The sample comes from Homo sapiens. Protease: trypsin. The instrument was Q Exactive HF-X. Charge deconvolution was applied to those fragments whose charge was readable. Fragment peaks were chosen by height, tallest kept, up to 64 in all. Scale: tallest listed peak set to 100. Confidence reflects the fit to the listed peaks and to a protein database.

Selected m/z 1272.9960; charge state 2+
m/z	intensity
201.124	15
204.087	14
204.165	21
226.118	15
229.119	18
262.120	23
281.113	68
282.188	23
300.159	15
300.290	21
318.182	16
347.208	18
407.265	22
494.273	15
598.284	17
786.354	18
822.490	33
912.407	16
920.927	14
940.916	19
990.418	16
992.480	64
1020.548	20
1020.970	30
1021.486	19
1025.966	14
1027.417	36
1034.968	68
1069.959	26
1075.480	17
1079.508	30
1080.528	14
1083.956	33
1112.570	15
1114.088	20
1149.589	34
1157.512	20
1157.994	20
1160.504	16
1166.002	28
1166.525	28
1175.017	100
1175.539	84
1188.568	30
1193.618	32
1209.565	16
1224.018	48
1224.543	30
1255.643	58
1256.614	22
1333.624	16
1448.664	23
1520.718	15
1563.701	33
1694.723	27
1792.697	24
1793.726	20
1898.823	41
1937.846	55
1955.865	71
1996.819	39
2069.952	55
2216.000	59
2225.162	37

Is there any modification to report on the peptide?
Yes, a SILAC label on K4, a SILAC label on K5, phosphorylation on S8 and phosphorylation on S11.

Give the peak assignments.
- a2, 201.124
- b2, 229.119
- int(GFG), 262.120
- y2, 281.113
- b3, 300.159
- int(FGL), 318.182
- y5, 598.284
- y7, 786.354
- b7, 822.490
- b9-H3PO4, 1020.548
- b18-H3PO4++, 1027.417
- b19-H3PO4++, 1083.956
- b10-H3PO4, 1149.589
- b20-H3PO4++, 1157.512
- p-H3PO4++, 1224.018
- b15-H3PO4, 1792.697
- b17-H3PO4, 1996.819

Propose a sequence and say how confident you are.
1. VEAK[Label:2H(4)]K[Label:2H(4)]EES[Phospho]EES[Phospho]DDDMGFGLFD (99%)

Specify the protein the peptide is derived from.
Large ribosomal subunit protein P1 (RPLP1, P05386), residues 94 to 114.

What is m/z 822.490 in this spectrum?
m/z 822.490 = b7; the first 7 residues (VEAKKEE), charge 1+.